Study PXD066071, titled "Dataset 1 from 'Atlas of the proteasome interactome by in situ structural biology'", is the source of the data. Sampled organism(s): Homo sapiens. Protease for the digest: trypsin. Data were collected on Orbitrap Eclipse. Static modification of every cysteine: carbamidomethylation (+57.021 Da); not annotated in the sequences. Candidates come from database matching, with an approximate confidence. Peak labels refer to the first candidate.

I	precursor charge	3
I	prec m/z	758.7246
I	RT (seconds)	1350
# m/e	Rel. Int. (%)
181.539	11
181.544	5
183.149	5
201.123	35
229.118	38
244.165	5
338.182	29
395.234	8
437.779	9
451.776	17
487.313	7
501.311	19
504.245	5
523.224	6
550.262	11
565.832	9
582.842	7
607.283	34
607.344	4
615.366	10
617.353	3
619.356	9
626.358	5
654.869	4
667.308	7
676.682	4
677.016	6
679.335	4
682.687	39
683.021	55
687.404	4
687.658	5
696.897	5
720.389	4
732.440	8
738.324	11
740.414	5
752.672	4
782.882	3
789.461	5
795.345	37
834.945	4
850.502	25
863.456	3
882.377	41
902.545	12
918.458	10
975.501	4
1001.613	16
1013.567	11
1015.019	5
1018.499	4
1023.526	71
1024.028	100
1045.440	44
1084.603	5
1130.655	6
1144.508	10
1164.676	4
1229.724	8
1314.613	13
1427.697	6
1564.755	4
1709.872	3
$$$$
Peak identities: 338.18 (y2+ +YR), 550.26 (y4+ +PD), 607.28 (y5+ +G), 738.32 (y6+ +M), 795.35 (y7+ +G), 882.38 (y8+ +S), 1045.44 (y9+ +Y), 523.22 (y9++), 1144.51 (y10+ +V), 1314.61 (y12+ +GL), 1427.70 (y13+ +I), 1564.76 (y14+ +H), 782.88 (y14++), 918.46 (y16++ +TK[Acetyl]), 1023.53 (y18++ +PI), 682.69 (y18+++), 229.12 (b2+ +VE), 1130.66 (b10+), 565.83 (b10++), 1229.72 (b11+ +V), 615.37 (b11++), 696.90 (b12++ +Y), 740.41 (b13++ +S), 1015.02 (y18-NH3++), 201.12 (a2+), 619.36 (int(PITK[Acetyl]H)), 732.44 (int(PITK[Acetyl]HI)), 683.02 (y18+++ 13C), 1024.03 (y18++ 13C)
Interpretation: VEPITK[Acetyl]HIGLVYSGMGPDYR
Assignment confidence: favoured, 65%
Could also be: other, outside chance, 35%
Measured neutral mass: 2273.152 Da